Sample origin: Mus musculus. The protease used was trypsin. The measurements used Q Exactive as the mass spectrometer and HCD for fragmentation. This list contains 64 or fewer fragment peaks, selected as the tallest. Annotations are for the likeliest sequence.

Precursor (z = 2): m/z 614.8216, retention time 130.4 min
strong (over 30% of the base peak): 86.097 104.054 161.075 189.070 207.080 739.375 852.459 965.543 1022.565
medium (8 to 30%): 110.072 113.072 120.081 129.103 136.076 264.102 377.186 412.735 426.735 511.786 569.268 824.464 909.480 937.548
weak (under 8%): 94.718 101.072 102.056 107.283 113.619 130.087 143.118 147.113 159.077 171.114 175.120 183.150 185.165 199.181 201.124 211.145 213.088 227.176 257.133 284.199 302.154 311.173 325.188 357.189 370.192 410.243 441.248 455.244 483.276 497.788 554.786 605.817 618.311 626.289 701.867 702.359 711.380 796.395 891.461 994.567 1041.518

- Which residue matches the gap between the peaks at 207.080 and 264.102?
  Measured gap 57.022 versus residue mass 57.021: a match to glycine (G).

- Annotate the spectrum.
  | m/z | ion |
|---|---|
| 207.080 | y2 +MG |
| 264.102 | y3 +G |
| 377.186 | y4 +L |
| 357.189 | b3 +AER |
| 569.268 | b5 +PD |
| 626.289 | b6 +G |
| 739.375 | b7 +L |
| 370.192 | b7++ |
| 852.459 | b8 +I |
| 426.735 | b8++ |
| 965.543 | b9 +L |
| 483.276 | b9++ |
| 1022.565 | b10 +G |
| 511.786 | b10++ |
| 189.070 | y2-H2O |
| 711.380 | a7 |
| 824.464 | a8 |
| 937.548 | a9 |
| 994.567 | a10 |
| 605.817 | precursor-H2O++ |
| 143.118 | int(GL-CO) |
| 171.114 | int(GL) |
| 199.181 | int(LI-CO) |
| 213.088 | int(PD) |
| 227.176 | int(LI) |
| 284.199 | int(GLI) |
| 302.154 | int(LGM) |
| 86.097 | imm(L/I) |
| 102.056 | imm(E) |
| 104.054 | imm(M) |

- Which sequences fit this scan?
  AERPDGLILGMG
Certainty: near certain

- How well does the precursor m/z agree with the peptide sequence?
  The deviation from the calculated m/z of 614.8214 is +0.4 ppm.